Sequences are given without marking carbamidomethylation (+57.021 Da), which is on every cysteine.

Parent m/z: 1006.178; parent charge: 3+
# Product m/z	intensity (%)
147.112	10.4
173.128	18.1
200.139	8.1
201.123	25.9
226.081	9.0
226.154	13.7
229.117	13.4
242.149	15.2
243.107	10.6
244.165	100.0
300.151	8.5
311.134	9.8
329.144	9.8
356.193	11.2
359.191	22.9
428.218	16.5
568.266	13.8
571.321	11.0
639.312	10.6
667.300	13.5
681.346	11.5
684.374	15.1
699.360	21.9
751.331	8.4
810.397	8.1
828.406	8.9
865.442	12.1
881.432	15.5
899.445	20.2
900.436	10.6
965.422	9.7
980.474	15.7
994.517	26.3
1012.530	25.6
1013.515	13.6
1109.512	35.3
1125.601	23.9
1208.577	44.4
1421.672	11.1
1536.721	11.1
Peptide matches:
1) EAQKELEALIQNLDNVVEDYMLVDPK (high)
Mods: none
Elemental formula: C132H214N32O46S
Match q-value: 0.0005
Protein match: Vigilin (Hdlbp, G3H4V0)
Location: 785-810
Organism: Cricetulus griseus
Peak labels: 147.11 (y1), 244.17 (y2), 359.19 (y3), 865.44 (y7), 980.47 (y8), 1109.51 (y9), 1208.58 (y10), 1536.72 (y13), 329.14 (b3), 699.36 (b6), 828.41 (b7), 899.45 (b8), 1012.53 (b9), 1125.60 (b10), 226.15 (y2-H2O), 311.13 (b3-H2O), 568.27 (b5-H2O), 681.35 (b6-H2O), 810.40 (b7-H2O), 881.43 (b8-H2O), 994.52 (b9-H2O), 201.12 (int LD-CO), 229.12 (int LD), 242.15 (int IQ), 243.11 (int QN), 356.19 (int IQN)

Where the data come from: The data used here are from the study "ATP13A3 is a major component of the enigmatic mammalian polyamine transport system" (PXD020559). organism=Cricetulus griseus. The study asks why mutant Chinese hamster ovary cells (CHO-MG) take up less polyamine and resist the polyamine synthesis inhibitor MGBG. Label-free membrane proteomics compared four biological replicates each of wild-type CHO and CHO-MG cells, alongside genome sequencing and knockdown or complementation of ATP13A3. Sample details: strain: CHO cells; material: cells; extract: membrane fraction. Proteins were digested with trypsin. For these measurements the instrument was Q Exactive HF. Fragments with a clear isotope pattern were recalculated as singly charged ions.